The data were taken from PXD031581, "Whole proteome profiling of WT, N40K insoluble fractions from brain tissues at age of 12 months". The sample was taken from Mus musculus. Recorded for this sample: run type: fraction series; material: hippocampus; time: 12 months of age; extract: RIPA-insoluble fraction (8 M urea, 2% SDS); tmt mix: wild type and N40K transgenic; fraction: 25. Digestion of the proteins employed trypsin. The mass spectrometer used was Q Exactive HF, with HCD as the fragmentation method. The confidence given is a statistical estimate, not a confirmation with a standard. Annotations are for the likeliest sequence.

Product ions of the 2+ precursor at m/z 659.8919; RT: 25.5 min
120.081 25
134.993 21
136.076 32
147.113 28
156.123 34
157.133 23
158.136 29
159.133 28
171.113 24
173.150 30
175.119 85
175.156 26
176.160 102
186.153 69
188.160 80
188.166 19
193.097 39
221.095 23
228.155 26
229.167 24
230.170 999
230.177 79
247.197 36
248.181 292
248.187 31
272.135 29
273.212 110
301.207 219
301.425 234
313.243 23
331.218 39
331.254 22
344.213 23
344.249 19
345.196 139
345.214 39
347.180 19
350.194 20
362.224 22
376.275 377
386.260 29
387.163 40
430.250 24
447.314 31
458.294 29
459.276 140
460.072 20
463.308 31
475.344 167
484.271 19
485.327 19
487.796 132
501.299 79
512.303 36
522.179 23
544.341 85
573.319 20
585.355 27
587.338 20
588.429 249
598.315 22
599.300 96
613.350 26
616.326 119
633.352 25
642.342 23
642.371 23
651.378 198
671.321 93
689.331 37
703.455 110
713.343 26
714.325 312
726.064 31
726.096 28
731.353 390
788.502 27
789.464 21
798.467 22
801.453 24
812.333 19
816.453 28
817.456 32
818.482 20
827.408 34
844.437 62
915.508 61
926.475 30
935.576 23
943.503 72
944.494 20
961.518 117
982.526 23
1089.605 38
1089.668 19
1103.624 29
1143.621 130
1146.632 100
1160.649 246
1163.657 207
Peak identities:
376.275,y1
475.344,y2
588.429,y3
703.455,y4
818.482,y5
487.796,y6++
345.196,b1
501.299,b2
616.326,b3
731.353,b4
844.437,b5
943.503,b6
801.453,y5-NH3
484.271,b2-NH3
598.315,b3-H2O
599.300,b3-NH3
713.343,b4-H2O
714.325,b4-NH3
827.408,b5-NH3
926.475,b6-NH3
915.508,a6
651.378,parent-NH3++
387.163,int RDD
230.170,tag ion
Top candidate: [+229.1629]-DRDDIVK[+229.1629] (high)
Calculated mass: 1317.7658 Da | Bond coverage: 6 of 6 | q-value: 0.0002 | Precursor neutral mass: 1317.769 Da